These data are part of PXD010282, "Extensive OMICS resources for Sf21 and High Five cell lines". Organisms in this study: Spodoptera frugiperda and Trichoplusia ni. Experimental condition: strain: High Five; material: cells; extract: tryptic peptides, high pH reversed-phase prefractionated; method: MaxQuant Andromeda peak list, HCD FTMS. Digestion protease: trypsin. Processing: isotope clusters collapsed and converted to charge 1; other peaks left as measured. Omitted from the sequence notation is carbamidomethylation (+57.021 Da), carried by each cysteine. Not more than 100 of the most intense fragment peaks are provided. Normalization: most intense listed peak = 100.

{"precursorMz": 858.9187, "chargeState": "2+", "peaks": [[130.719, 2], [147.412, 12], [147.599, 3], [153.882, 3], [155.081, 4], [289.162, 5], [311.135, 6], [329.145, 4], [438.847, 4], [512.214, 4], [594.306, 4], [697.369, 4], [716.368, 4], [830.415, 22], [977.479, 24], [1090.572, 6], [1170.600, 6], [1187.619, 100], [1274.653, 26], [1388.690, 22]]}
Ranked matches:
  EAQNSPLFNNAEINR, confident
Chemical formula: C72H113N23O26
Calculated mass: 1715.8227 Da
Mass error: +0.1 ppm
Bonds covered: 8 of 14
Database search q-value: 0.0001
Protein match: Vacuolar protein-sorting-associated protein 25 (LOC113501516, A0A7E5WCQ0)
Ions assigned:
y10 1187.62
y11 1274.65
y8 977.48
y12 1388.69
y7 830.42
b3-H2O 311.14
y9 1090.57
y10-NH3 1170.60
y2 289.16
b5-H2O 512.21
y6 716.37
b3 329.15
y10(2+) 594.31